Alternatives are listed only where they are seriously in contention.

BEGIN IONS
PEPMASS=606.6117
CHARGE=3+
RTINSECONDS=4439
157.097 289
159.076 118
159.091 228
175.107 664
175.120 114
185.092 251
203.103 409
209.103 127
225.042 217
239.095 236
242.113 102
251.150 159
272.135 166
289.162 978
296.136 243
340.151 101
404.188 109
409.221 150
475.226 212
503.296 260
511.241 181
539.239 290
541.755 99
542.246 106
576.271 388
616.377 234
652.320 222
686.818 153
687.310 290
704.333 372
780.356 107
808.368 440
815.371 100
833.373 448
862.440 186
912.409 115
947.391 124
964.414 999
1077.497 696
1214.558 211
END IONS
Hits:
1) TTGWSAHIMEQTADNR, confident, 99%
PTMs: none | Formula: C75H116N24O27S | Share of listed intensity explained: 76% | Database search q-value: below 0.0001 | Neutral mass: 1816.813 Da
Peak identities:
y1	175.120
y2	289.162
y3	404.188
y4	475.226
y5	576.271
y6	704.333
y7	833.373
y8	964.414
y9	1077.497
y10	1214.558
y12(2+)	686.818
y14(2+)	808.368
b2	203.103
y2-17	272.135
y6-17	687.310
y7-18	815.371
y8-17	947.391
b2-18	185.092
b3-18	242.113
a2	175.107
internal TG	159.076
internal AH	209.103
internal HI	251.150
internal SAH	296.136
internal SAHI	409.221
imm W	159.091

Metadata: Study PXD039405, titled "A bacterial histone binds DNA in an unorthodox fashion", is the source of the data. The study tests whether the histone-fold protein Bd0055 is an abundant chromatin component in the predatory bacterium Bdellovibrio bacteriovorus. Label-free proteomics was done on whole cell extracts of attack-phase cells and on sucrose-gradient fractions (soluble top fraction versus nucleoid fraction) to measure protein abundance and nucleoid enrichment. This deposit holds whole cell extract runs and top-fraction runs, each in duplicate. Whole cell extracts or sucrose-gradient fractions digested with LysC/trypsin (iST PreOmics kit); nano-LC C18 with DMSO/formic acid gradients; data-dependent positive mode on Q Exactive (HCD) or LTQ Orbitrap Velos (CID); MaxQuant label-free quantification. The sample: organism: Bdellovibrio bacteriovorus; material: cells; extract: whole cell extract; method: Q Exactive, HCD, 120 min gradient. The peptides come from proteins digested with trypsin. Precursor fragmentation: HCD.